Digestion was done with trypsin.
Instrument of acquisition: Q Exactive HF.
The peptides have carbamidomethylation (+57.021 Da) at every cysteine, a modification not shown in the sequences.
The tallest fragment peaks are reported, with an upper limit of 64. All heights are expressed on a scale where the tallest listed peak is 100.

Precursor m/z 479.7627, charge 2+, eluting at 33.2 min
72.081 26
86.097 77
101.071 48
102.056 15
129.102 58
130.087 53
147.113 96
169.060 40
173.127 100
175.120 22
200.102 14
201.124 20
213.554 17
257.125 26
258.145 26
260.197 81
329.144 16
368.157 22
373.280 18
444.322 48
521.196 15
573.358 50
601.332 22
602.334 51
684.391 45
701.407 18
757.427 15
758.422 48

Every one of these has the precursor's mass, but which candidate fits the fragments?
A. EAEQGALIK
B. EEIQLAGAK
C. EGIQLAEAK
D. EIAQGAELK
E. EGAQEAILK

E
Match counts for b and y ions: 4 for A, 1 for B, 1 for C, 2 for D and 6 for E.

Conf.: high
What each peak is:
* 147.113 = y(1)
* 260.197 = y(2)
* 373.280 = y(3)
* 444.322 = y(4)
* 573.358 = y(5)
* 701.407 = y(6)
* 129.102 = y(1)-H2O
* 130.087 = y(1)-NH3
* 684.391 = y(6)-NH3
* 169.060 = b(2)-H2O
* 368.157 = b(4)-H2O
* 102.056 = a(1)
* 200.102 = int AQ
* 257.125 = int GAQ
* 329.144 = int AQE
* 86.097 = imm(L/I)
* 101.071 = imm(Q)